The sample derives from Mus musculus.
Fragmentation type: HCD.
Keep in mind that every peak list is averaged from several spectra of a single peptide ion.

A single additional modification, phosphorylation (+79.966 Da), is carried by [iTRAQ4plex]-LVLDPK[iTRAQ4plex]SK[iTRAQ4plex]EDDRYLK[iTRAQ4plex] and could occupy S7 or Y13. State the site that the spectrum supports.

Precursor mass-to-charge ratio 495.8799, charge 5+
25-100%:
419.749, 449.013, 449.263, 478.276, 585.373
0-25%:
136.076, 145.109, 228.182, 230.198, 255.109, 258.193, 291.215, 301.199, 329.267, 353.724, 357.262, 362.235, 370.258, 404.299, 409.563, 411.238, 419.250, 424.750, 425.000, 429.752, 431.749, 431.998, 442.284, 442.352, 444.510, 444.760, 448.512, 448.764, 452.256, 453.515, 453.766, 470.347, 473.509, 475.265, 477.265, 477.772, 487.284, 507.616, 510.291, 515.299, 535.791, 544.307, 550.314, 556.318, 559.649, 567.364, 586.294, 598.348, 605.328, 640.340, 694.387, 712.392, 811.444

The site is S7, that is, [iTRAQ4plex]-LVLDPK[iTRAQ4plex]S[Phospho]K[iTRAQ4plex]EDDRYLK[iTRAQ4plex]. Supporting ion data: y4^2 at 362.235, y5^2 at 419.749 and y6^2 at 477.265. Fit: S7, not Y13.

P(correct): 99%
Fragment assignments: 291.215 y1 +K[iTRAQ4plex], 404.299 y2 +L, 567.364 y3 +Y, 362.235 y4^2 +R, 419.749 y5^2 +D, 477.265 y6^2 +D, 452.256 y8^3 +K[iTRAQ4plex]E, 258.193 b1 +[iTRAQ4plex]-L, 357.262 b2 +V, 470.347 b3 +L, 585.373 b4 +D, 353.724 y4-NH3^2, 411.238 y5-NH3^2, 712.392 y9-H3PO4^2, 230.198 a1, 329.267 a2, 442.352 a3, 136.076 imm(Y), 145.109 cleaved tag, 477.772 y6^2 M+1